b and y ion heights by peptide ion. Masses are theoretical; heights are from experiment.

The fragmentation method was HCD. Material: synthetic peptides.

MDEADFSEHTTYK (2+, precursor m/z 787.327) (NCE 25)
147.113 23 y1
247.075 71 b2
376.117 51 b3
411.224 19 y3
447.154 21 b4
512.271 20 y4
562.181 32 b5
649.330 20 y5
664.294 90 y11++
721.807 74 y12++
865.405 77 y7
1012.473 96 y8
1127.500 100 y9
1198.537 58 y10
1327.580 22 y11

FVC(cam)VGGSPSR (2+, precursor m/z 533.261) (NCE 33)
175.119 3 y1
247.144 18 b2
330.177 1 y7++
359.204 5 y3
407.175 21 b3
410.193 5 y8++
446.236 3 y4
459.727 1 y9++
503.257 13 y5
560.279 100 y6
659.347 41 y7
819.378 78 y8
918.446 3 y9

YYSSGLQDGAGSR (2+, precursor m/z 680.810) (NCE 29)
175.119 19 y1
327.134 32 b2
414.166 7 b3
447.231 25 y5
517.747 10 y11++
562.258 23 y6
599.278 8 y12++
690.317 37 y7
803.401 23 y8
860.422 34 y9
947.454 37 y10
1034.486 100 y11

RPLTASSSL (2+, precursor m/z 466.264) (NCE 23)
132.102 50 y1
219.134 61 y2
254.161 3 b2
270.169 1 b5++
306.166 9 y3
313.685 6 b6++
367.245 6 b3
393.198 3 y4
400.717 8 b8++
464.235 2 y5
468.293 8 b4
539.330 21 b5
565.283 2 y6
626.362 35 b6
678.367 1 y7
713.394 79 b7
800.426 100 b8

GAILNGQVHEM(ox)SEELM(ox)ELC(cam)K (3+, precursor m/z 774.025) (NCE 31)
129.066 10 b2
147.113 19 y1
242.150 100 b3
307.143 52 y2
355.234 6 b4
420.228 16 y3
549.270 18 y4
696.305 12 y5
784.326 30 y12++
809.390 10 y6
833.860 9 y13++
926.400 31 y15++
938.432 9 y7
983.421 50 y16++
1039.963 33 y17++
1154.507 11 y9
1301.542 5 y10
1430.585 12 y11
1567.644 4 y12

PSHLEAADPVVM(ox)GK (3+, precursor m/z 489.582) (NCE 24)
147.113 12 y1
185.092 10 b2
204.134 3 y2
282.642 9 b5++
318.161 24 b6++
322.151 5 b3
323.683 100 y6++
351.170 4 y3
353.680 11 b7++
381.197 14 y7++
411.193 66 b8++
435.235 10 b4
450.238 25 y4
459.719 7 b9++
549.307 15 y5
564.278 15 b5
573.297 6 y11++
635.315 15 b6
641.827 3 y12++
646.359 58 y6
706.352 14 b7
761.386 12 y7
821.379 34 b8

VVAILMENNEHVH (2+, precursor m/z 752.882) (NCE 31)
156.077 39 y1
199.144 57 b2
255.145 5 y2
270.181 100 b3
383.265 34 b4
496.349 7 b5
521.247 3 y4
561.753 11 y9++
635.290 6 y5
653.814 7 y11++
703.348 2 y12++
749.333 18 y6
878.375 25 y7
1009.416 52 y8
1113.561 27 b10
1122.500 48 y9
1235.584 9 y10
1306.621 16 y11

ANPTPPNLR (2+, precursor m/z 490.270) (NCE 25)
175.119 1 y1
186.087 17 b2
283.140 2 b3
298.679 51 y5++
349.203 2 y6++
384.188 5 b4
397.730 100 y7++
454.751 2 y8++
499.299 4 y4
596.352 76 y5
697.399 8 y6
794.452 42 y7

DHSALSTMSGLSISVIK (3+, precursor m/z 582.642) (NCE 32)
147.113 24 y1
253.093 26 b2
260.197 21 y2
340.125 9 b3
356.667 2 b7++
359.265 10 y3
380.252 3 y7++
411.162 29 b4
446.297 31 y4
452.279 4 y9++
465.703 5 b9++
517.799 2 y10++
524.246 57 b5
550.756 2 b11++
559.381 24 y5
594.272 8 b12++
611.278 15 b6
646.413 100 y6
712.326 33 b7
759.497 21 y7
815.945 6 y16++
816.519 51 y8
843.367 12 b8
903.551 77 y9
930.399 3 b9
987.420 13 b10
1034.591 6 y10
1100.504 2 b11

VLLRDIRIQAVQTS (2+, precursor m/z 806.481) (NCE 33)
106.050 6 y1
207.098 12 y2
213.160 23 b2
335.156 14 y3
433.782 9 b7++
482.345 15 b4
554.353 16 b9++
589.872 16 b10++
597.372 100 b5
639.406 22 b11++
700.404 13 y12++
703.436 41 b12++
753.959 31 b13++
756.946 9 y13++
902.505 7 y8
1015.589 92 y9
1130.616 25 y10

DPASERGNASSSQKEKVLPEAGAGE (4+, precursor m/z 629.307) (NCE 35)
148.060 82 y1
205.082 100 y2
213.087 31 b2
276.119 10 y3
284.124 19 b3
333.140 6 y4
371.156 4 b4
404.178 9 y5
414.186 6 b8++
449.704 9 b9++
493.220 7 b10++
601.302 2 y18+++
614.333 3 y12++
620.310 4 y19+++
628.985 5 b18+++
661.336 2 b19+++
704.350 2 b20+++
708.329 2 b14++
721.878 6 y14++
743.357 2 y8
744.368 2 y22+++
772.850 6 b15++
827.364 3 b8
844.429 3 y17++
886.432 6 b17++
898.401 7 b9
901.450 3 y18++
942.974 8 b18++
1072.465 4 b11
1159.497 3 b12
1287.556 2 b13

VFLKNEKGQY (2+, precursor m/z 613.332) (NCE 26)
182.081 9 y1
247.144 100 b2
310.140 7 y2
360.228 24 b3
367.161 10 y3
430.255 1 b7++
433.722 20 y7++
458.766 3 b8++
488.323 6 b4
490.264 95 y8++
495.256 16 y4
522.795 64 b9++
563.798 83 y9++
602.366 9 b5
624.299 14 y5
731.409 16 b6
738.342 66 y6
859.504 22 b7
866.437 69 y7
916.525 11 b8
979.521 76 y8
1044.584 5 b9
1126.589 6 y9

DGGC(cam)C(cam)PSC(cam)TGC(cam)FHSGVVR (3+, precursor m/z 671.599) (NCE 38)
173.056 42 b2
175.119 58 y1
230.077 34 b3
274.187 19 y2
327.688 13 y6++
373.256 3 y3
390.108 36 b4
401.222 2 y7++
430.277 36 y4
481.237 10 y8++
509.748 17 y9++
517.309 100 y5
550.138 2 b5
560.272 25 y10++
640.287 26 y11++
654.368 81 y6
683.803 41 y12++
732.330 54 y13++
801.437 55 y7
812.345 2 y14++
961.467 26 y8
1018.489 81 y9
1119.536 60 y10
1279.567 24 y11
1366.599 28 y12
1463.652 3 y13